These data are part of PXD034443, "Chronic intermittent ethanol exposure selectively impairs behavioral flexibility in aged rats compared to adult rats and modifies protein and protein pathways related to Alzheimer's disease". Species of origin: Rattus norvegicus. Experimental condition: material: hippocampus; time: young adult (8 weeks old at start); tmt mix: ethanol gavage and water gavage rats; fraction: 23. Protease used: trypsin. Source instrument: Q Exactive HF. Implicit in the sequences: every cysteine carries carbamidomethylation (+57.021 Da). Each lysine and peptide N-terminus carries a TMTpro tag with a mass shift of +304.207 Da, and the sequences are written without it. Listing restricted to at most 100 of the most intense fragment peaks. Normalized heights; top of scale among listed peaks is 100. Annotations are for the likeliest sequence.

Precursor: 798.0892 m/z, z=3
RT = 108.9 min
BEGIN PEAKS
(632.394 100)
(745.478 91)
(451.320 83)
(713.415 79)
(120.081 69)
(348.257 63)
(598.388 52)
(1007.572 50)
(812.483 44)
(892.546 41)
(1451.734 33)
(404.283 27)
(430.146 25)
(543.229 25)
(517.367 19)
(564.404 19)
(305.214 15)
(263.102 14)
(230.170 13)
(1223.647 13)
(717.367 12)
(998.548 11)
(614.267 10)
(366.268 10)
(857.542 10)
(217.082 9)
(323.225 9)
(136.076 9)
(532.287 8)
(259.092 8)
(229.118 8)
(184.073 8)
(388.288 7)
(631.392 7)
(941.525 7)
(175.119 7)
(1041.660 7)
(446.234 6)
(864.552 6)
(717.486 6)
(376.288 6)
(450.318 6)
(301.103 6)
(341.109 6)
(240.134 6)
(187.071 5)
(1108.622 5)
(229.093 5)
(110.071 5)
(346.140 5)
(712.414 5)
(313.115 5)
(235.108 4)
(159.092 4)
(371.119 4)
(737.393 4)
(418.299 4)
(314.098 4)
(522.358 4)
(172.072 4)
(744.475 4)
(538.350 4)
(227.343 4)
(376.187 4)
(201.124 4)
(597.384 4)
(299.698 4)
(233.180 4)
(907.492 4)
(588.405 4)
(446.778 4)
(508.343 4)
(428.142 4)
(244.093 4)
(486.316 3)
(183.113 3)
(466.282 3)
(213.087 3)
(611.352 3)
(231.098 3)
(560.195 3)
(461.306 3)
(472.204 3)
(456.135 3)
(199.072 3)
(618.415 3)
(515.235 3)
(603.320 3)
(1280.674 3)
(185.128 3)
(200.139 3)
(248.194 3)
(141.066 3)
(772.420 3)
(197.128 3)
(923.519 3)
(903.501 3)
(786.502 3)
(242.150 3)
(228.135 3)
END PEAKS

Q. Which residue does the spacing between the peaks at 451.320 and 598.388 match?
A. The two peaks differ by 147.068; this matches phenylalanine (F), residue mass 147.068.

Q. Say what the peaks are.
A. y1 451.32; y2 598.39; y2^2 299.70; y3 713.42; y4 812.48; y5 941.53; y6 998.55; b1 404.28; b2 517.37; b3 632.39; b4 745.48; b5 892.55; b6 1007.57; b7 1108.62; b8 1223.65; b9 1280.67; b11 1451.73; y5-H2O 923.52; a1 376.29; a4 717.49; a5 864.55; internal GN 172.07; internal GE 187.07; internal DT-H2O 199.07; internal ID-CO 201.12; internal DT 217.08; internal GNG 229.09; internal ID 229.12; internal FD-CO 235.11; internal FD 263.10; internal DIF 376.19; immonium F 120.08; intact tag 305.21

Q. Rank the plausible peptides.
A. VIDIFDTDGNGEVDFK [99%]

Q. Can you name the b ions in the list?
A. b1, b2, b3, b4, b5, b6, b7, b8, b9 and b11.

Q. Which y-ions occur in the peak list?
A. y1, y2, y3, y4, y5 and y6.

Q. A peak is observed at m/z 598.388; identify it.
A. It is y2 at m/z 598.388: the last 2 residues (FK), charge 1+.

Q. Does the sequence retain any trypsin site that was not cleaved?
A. Count: 0.